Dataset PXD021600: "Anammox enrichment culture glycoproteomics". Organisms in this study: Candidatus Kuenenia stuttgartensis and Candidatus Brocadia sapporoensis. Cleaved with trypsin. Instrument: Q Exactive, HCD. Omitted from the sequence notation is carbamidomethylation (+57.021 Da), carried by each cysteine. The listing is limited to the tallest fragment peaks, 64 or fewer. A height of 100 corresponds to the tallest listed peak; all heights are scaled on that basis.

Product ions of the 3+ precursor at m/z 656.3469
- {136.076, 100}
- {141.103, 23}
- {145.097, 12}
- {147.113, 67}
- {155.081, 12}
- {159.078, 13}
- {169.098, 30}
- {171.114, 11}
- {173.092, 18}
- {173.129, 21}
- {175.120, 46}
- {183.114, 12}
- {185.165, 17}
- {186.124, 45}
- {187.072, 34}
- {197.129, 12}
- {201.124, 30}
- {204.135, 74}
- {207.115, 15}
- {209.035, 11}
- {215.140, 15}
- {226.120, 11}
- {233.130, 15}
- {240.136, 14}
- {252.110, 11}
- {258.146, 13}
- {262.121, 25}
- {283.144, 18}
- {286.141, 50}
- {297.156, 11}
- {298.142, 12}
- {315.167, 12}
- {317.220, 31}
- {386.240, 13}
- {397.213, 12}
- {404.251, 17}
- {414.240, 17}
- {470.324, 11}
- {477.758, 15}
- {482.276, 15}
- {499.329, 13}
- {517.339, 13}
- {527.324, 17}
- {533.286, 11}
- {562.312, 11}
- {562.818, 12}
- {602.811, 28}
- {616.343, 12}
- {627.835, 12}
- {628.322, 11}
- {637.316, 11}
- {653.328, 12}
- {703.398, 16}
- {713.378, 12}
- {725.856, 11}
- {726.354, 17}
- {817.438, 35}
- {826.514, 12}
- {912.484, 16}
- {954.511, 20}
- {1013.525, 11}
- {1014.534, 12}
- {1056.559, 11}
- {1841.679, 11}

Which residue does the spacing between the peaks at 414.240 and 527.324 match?
The two peaks differ by 113.084; this matches leucine or isoleucine (L/I), residue mass 113.084.

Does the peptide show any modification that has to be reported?
No, none to report.

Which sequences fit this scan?
  KGEVIADGAATHNGELSLGK [0.99]

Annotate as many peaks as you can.
204.14 = y2 | 147.11 = y1 | 286.14 = internal GEV | 186.12 = b2 | 817.44 = y8 | 187.07 = internal GE | 317.22 = y3 | 169.10 = b2-NH3 | 201.12 = internal LS | 173.13 = internal LS-CO | 954.51 = y9 | 173.09 = internal AT | 527.32 = b5 | 404.25 = y4 | 414.24 = b4 | 726.35 = b15++ isotope | 703.40 = y7 | 912.48 = b10 | 477.76 = y9++ | 240.14 = internal SLG-H2O | 499.33 = y5-H2O | 386.24 = y4-H2O | 517.34 = y5 | 159.08 = internal GE-CO | 258.15 = internal SLG | 298.14 = b3-NH3 | 397.21 = b4-NH3 | 183.11 = internal LS-H2O | 315.17 = b3 | 627.84 = y13++ | 1014.53 = b11 isotope | 713.38 = b7 | 155.08 = internal AT-H2O | 145.10 = internal AT-CO | 297.16 = b3-H2O | 1013.53 = b11 | 252.11 = internal HN | 171.11 = internal LG | 725.86 = b15++